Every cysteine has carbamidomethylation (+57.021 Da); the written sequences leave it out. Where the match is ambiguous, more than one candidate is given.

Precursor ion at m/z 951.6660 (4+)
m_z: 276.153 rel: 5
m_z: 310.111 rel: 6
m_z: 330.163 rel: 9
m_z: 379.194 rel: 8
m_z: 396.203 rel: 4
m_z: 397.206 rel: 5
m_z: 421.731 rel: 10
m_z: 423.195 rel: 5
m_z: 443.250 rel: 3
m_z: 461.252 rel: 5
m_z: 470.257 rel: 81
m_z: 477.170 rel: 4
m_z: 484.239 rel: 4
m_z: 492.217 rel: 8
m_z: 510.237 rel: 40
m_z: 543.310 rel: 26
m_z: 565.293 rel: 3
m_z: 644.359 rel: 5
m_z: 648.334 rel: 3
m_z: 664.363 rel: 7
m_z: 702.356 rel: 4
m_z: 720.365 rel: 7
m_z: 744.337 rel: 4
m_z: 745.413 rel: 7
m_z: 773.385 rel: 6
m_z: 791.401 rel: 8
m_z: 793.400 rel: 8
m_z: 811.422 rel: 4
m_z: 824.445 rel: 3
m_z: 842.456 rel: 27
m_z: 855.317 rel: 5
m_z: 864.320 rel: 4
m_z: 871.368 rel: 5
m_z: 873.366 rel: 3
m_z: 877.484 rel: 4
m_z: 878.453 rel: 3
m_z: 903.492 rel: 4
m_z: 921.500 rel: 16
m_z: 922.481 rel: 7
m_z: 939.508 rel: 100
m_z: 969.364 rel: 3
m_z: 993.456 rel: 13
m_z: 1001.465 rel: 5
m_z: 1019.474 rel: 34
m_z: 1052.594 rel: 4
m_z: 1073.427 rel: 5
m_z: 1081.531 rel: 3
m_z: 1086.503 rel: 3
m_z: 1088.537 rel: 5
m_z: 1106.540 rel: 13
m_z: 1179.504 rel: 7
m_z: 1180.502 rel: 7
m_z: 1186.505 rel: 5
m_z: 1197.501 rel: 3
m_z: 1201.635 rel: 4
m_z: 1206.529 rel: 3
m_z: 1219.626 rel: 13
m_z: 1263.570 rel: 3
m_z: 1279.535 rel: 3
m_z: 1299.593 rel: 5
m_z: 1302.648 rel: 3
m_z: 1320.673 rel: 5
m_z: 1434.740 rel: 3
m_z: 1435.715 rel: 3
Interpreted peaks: y2 at 276.153, b3 at 310.111, b8²⁺ at 396.203, internal PPTT at 397.206, y8²⁺ at 421.731, b4 at 423.195, internal DILT at 443.250, y9-H2O²⁺ at 461.252, y9²⁺ at 470.257, internal PLASD at 484.239, b5-H2O at 492.217, y5 at 543.310, internal PPTTPA at 565.293, y6 at 644.359, b7-H2O at 702.356, b7 at 720.365, y7 at 745.413, b8-H2O at 773.385, b8 at 791.401, y8-H2O at 824.445, y8 at 842.456, y9-H2O at 921.500, y9-NH3 at 922.481, y9 at 939.508, b10 at 993.456, y10 at 1052.594, b11-H2O at 1088.537, b11 at 1106.540, b12 at 1219.626, b13-H2O at 1302.648, b13 at 1320.673
Peptide call: GHDLSPLASDILTNTS(+79.97)GS(+79.97)MDEGDDYLPPTTPAVEK
Confidence: doubtful
Also possible: GHDLSPLASDILTNT(+79.97)SGS(+79.97)MDEGDDYLPPTTPAVEK - doubtful; GHDLSPLASDILTNT(+79.97)S(+79.97)GSMDEGDDYLPPTTPAVEK - doubtful; GHDLSPLASDILTNTS(+79.97)GSMDEGDDY(+79.97)LPPTTPAVEK - doubtful
Neutral mass: 3802.635 Da

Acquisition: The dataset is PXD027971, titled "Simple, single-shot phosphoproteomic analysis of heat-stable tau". The study's record names Macaca mulatta and Rattus norvegicus. Peptides were generated by digestion with trypsin. Recorded on Q Exactive.